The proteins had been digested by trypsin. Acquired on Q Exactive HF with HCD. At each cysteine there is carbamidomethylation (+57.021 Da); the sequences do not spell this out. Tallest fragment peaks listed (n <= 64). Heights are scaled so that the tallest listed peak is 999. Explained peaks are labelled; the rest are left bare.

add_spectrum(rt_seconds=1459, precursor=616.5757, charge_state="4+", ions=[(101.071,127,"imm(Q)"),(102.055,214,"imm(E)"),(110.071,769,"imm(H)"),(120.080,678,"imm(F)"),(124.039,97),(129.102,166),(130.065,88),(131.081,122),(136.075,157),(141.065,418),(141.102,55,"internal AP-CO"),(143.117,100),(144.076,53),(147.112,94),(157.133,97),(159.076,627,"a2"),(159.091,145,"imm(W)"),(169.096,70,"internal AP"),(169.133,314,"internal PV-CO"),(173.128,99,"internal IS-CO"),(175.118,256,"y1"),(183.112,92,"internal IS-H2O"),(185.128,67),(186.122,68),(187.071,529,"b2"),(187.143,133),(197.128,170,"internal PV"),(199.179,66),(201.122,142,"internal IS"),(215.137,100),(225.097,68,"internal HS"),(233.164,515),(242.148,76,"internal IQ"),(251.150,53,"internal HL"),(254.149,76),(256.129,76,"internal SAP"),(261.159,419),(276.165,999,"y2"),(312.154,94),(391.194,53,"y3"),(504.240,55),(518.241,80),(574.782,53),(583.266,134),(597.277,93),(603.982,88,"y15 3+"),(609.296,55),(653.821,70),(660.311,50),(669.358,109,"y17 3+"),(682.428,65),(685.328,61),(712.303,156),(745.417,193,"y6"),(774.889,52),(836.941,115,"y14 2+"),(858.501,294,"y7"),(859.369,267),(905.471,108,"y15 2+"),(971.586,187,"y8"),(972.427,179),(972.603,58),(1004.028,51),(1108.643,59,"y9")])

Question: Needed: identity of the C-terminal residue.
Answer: R, arginine.

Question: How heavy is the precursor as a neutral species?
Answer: 2462.274 Da. Working: subtract the proton mass 1.00728 from the m/z, then multiply by 4.

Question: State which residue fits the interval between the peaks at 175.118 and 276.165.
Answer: The residue mass of threonine (T) is 101.048, which matches the gap of 101.047.

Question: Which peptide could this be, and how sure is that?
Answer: GEISAPVHSSFGWHLIQLLDTR (prob. 0.99)

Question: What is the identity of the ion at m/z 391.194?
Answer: Peak m/z 391.194 -> y3: the last 3 residues (DTR), charge 1+.